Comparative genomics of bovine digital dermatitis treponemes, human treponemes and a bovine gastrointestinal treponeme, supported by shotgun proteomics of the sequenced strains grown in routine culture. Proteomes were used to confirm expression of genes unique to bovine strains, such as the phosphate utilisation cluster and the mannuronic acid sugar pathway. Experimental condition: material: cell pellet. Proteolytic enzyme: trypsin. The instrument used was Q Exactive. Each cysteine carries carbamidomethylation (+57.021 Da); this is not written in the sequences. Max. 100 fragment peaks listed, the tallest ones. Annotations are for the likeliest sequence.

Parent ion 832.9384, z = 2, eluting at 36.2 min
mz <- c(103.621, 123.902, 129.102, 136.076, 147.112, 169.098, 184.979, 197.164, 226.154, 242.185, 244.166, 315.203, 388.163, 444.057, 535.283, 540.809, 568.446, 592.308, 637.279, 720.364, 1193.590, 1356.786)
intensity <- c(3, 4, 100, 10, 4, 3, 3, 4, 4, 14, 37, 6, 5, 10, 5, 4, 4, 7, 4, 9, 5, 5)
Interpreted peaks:
147.112: y1 +K
244.166: y2 +P
315.203: y3 +A
535.283: y5 +GY
592.308: y6 +G
720.364: y7 +Q
1193.590: y11
242.185: b2 +LK
129.102: y1-H2O
226.154: y2-H2O
388.163: int CVQ
136.076: immonium Y
Top hit: LKTETLCVQGGYAPK [99%]
Modifications: only the fixed ones
Formula: C73H121N19O23S
Monoisotopic mass: 1663.8603 Da
Intensity explained: 82%
Cleavages seen: 8 of 14
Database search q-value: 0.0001
Measured neutral mass: 1663.862 Da